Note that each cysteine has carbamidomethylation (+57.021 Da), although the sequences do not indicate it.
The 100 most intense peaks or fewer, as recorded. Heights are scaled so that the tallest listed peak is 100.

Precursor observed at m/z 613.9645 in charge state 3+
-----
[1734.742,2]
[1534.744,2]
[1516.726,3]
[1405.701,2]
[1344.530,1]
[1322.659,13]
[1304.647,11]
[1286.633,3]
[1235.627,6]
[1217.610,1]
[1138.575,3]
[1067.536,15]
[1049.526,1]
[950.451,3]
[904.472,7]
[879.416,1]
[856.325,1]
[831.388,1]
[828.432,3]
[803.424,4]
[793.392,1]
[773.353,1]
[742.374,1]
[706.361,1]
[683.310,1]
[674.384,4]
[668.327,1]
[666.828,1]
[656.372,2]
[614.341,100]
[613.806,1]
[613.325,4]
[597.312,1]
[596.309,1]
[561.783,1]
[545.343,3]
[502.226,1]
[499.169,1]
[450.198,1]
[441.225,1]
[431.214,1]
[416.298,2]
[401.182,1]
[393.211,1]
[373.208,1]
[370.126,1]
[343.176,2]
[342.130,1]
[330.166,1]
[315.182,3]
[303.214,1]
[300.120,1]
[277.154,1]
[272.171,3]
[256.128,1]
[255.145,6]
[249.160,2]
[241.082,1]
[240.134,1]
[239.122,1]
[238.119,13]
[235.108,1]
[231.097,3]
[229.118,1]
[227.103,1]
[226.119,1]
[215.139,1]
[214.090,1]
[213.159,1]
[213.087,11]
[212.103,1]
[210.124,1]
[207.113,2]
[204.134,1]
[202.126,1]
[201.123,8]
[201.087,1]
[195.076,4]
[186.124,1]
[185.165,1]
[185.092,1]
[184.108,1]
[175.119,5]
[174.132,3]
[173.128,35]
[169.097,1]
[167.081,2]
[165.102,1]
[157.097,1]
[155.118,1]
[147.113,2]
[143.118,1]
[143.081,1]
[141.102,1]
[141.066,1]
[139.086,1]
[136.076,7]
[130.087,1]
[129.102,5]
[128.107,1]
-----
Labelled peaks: no ion series assigned
Best match: unknown
Measured neutral mass: 1838.872 Da

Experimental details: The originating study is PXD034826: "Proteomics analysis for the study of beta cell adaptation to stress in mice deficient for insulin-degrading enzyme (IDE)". Sample: Mus musculus. Conditions of this sample: strain: NOD; material: pancreatic islets. The peptides result from digestion with trypsin. The instrument was timsTOF. Multiply charged fragments may be listed at their singly charged m/z, since the data were charge-deconvoluted.